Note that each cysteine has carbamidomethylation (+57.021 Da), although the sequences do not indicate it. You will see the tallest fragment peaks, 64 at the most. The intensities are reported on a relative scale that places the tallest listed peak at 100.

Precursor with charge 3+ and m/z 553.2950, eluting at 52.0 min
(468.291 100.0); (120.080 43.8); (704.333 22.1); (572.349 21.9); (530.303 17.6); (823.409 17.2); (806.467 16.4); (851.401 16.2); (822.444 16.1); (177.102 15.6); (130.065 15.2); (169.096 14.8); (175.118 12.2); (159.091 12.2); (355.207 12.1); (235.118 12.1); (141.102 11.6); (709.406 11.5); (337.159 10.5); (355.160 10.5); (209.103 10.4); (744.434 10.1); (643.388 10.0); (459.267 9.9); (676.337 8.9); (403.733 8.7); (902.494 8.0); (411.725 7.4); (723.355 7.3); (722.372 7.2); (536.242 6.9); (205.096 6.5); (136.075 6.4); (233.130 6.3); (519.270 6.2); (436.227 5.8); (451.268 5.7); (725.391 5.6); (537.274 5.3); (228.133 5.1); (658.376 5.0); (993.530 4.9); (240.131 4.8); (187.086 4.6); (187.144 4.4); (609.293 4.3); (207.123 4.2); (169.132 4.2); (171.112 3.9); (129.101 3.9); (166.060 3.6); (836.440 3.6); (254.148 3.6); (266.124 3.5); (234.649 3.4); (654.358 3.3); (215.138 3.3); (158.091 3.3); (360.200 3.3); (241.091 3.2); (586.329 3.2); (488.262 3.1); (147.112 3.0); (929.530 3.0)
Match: AHQVTWLPAADPPVR 0.99
PTMs: none
Formula: C76H116N22O20
Calculated monoisotopic mass: 1656.8736 Da
Error: -6.3 ppm
Share of listed intensity explained: 38%
Cleavages seen: 10 of 14
From protein: Uncharacterized protein (NITMOv2_3356, A0A0K2GFL3)
Residues: 268-282
Taxon: Nitrospira moscoviensis
Annotated peaks: 175.118 y1; 468.291 y4; 234.649 y4^2; 654.358 y6; 725.391 y7; 822.444 y8; 411.725 y8^2; 209.103 b2; 337.159 b3; 436.227 b4; 537.274 b5; 723.355 b6; 836.440 b7; 158.091 y1-17; 451.268 y4-17; 459.267 y9-18^2; 519.270 b5-18; 240.131 int(PAA); 355.160 int(PAAD); 159.091 Imm-W

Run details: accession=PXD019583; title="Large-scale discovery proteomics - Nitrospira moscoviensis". The specimen is from Nitrospira moscoviensis. Experimental condition: run type: fraction series; strain: M-1; genome: NZ_CP011801.1; material: cells; medium: NOB mineral salts medium with nitrite; setting: membrane bioreactor, steady state; extract: soluble protein fraction, high pH reversed-phase fractionated; fraction: high pH fraction 6. Protein digestion was performed with trypsin. The mass spectrometer was Q Exactive.